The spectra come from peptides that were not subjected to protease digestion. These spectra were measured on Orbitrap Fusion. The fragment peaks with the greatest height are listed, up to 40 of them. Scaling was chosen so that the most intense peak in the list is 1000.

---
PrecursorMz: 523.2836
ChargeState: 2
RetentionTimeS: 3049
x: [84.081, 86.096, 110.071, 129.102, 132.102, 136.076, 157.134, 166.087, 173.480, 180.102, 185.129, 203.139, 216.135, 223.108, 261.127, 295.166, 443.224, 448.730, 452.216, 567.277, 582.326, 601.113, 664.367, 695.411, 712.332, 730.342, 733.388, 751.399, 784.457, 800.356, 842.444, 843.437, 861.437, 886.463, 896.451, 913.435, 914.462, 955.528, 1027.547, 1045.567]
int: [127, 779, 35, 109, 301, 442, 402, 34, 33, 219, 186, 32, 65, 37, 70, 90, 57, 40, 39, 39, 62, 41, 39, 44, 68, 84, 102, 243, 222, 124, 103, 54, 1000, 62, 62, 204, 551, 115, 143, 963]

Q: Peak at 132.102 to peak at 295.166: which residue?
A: The residue mass of tyrosine (Y) is 163.063, which matches the gap of 163.064.

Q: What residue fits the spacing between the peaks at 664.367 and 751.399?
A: The interval measures 87.032 and matches serine (S), residue mass 87.032.

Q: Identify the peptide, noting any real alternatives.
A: AISKTYSYL (98%)

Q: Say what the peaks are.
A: 84.081 -> K-NH3 immonium | 86.096 -> L/I immonium | 132.102 -> y1 | 136.076 -> Y immonium | 157.134 -> a2 | 185.129 -> b2 | 216.135 -> int(SK) | 295.166 -> y2 | 448.730 -> b8-H2O(2+) | 664.367 -> b6 | 733.388 -> b7-H2O | 751.399 -> b7 | 861.437 -> y7 | 886.463 -> a8 | 896.451 -> b8-H2O | 914.462 -> b8

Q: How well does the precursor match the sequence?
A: m/z (calc) = 523.2819; error = +3.3 ppm.